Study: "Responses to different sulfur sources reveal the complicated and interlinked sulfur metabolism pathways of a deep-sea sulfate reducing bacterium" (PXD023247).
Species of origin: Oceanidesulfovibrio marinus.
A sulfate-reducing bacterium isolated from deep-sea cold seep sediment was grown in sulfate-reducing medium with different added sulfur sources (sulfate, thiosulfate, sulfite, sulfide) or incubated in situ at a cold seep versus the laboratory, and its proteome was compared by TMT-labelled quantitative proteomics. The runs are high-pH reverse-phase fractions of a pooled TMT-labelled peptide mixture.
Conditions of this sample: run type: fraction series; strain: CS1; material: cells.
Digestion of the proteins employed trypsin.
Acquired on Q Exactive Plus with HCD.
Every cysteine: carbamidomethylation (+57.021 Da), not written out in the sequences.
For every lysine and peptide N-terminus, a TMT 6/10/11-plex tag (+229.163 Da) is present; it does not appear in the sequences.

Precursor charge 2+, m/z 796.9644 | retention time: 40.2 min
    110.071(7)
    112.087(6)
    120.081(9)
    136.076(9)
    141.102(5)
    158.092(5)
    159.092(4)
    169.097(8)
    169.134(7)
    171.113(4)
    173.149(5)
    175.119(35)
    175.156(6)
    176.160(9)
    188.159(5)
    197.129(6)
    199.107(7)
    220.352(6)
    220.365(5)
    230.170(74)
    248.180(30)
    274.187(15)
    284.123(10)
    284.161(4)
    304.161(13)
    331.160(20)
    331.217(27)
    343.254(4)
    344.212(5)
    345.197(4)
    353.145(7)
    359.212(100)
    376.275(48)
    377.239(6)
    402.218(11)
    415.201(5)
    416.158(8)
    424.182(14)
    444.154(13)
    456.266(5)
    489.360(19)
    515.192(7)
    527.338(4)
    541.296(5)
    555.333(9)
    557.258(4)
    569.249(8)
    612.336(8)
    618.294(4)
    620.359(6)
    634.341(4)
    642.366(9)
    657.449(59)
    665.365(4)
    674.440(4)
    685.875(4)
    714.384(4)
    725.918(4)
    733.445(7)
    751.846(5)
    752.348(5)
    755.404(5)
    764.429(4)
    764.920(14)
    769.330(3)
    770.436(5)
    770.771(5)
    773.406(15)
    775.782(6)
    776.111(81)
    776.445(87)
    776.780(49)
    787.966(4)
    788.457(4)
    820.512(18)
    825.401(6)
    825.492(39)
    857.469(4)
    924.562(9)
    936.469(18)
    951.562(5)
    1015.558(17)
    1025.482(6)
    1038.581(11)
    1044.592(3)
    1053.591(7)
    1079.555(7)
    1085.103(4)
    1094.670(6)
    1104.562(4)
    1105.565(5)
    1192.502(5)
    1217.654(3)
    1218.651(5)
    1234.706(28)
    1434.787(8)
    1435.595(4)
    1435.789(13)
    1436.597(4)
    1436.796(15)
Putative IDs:
* EPVSMYPALK | 99%
Modified residues: only the fixed ones | Chemical formula: C68[13C]8H123N13[15N]2O19S | Precursor error: +5.8 ppm | Share of listed intensity explained: 36% | Bond coverage: 8 of 9 | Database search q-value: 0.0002 | Protein: Choline dehydrogenase (betA, A0ABX6NM91) | Position in protein: 307-316 | Protein's organism: Oceanidesulfovibrio marinus | Order taken from the database: P7-A8
Assigned peaks:
ion	m/z
y1	376.275
y2	489.360
y4	657.449
y5	820.512
y7	1038.581
y9	1234.706
b1	359.212
b2	456.266
b3	555.333
b4	642.366
b5	773.406
b6	936.469
b8	1104.562
a1	331.217
a3	527.338
int PVS	284.161
int PVSM	415.201
imm. Y	136.076
whole tag	230.170
Probably co-isolated: GDFFEAESCFR/2 at m/z 797.37, with y1 175.119, b2 402.218, y4 569.249, y6 769.330, b5 825.401, b7 1025.482, y9 1192.502